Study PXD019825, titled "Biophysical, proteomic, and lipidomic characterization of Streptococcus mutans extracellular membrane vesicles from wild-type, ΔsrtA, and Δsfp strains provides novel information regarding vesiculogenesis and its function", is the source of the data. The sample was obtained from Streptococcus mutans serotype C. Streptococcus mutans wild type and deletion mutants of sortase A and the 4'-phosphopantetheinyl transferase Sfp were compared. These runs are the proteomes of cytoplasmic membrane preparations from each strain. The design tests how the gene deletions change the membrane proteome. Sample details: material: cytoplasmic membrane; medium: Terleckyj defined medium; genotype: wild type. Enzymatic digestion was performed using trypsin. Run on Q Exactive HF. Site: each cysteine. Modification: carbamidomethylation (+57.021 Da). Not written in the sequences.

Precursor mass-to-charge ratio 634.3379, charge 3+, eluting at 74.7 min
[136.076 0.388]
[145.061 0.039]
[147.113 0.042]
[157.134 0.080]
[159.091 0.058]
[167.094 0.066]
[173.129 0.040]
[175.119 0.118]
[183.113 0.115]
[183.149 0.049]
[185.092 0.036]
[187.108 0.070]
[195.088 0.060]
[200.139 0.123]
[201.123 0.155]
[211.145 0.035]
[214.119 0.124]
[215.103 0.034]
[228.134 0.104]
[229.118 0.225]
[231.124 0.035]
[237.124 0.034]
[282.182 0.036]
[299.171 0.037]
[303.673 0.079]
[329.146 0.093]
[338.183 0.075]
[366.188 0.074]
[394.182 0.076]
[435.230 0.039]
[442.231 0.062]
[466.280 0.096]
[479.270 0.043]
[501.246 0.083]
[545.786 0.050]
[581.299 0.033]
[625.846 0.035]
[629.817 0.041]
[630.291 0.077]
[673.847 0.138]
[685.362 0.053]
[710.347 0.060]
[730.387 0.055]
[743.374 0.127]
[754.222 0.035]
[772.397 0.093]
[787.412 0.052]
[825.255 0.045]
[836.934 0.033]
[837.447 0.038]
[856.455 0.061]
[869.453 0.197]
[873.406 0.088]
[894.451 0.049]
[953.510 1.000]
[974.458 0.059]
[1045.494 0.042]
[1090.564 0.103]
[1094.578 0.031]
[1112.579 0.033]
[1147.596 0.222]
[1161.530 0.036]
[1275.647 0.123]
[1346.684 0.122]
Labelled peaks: 175.12 = y(1), 338.18 = y(2), 501.25 = y(3), 630.29 = y(4), 743.37 = y(5), 856.46 = y(6), 953.51 = y(7), 1090.56 = y(8), 545.79 = y(8)^2+, 1147.60 = y(9), 1275.65 = y(10), 1346.68 = y(11), 673.85 = y(11)^2+, 730.39 = y(12)^2+, 787.41 = y(13)^2+, 836.93 = y(14)^2+, 894.45 = y(15)^2+, 229.12 = b(2), 442.23 = b(4), 629.82 = y(10)-17^2+, 201.12 = a(2), 167.09 = internal GH-28, 183.15 = internal PI-28, 187.11 = internal DV-28, 195.09 = internal GH, 200.14 = internal NI-28, 211.15 = internal PI, 214.12 = internal VN, 215.10 = internal DV, 228.13 = internal NI, 299.17 = internal NIA, 329.15 = internal DVN, 394.18 = internal AQGH, 136.08 = immonium Y
Peptide call: LDVNIAQGHPIIEYYR (0.99)
PTMs: none
Chemical formula: C87H133N23O25
Monoisotopic mass: 1899.9843 Da
Error: +4.0 ppm
Matched intensity: 71%
Backbone bonds with an ion: 15 of 15
Protein: Adenylate kinase (adk, Q8DS33)
Position in protein: 168-183
Organism: Streptococcus mutans
Observed mass: 1899.992 Da
Order not shown by the fragments: none
Looks chimeric with: DGYSFHADYDSLDATYEDYRK/4 at m/z 633.52, with 147.11 = y(1), 466.28 = y(3), 710.35 = y(5), 873.41 = y(6), 974.46 = y(7), 1045.49 = y(8)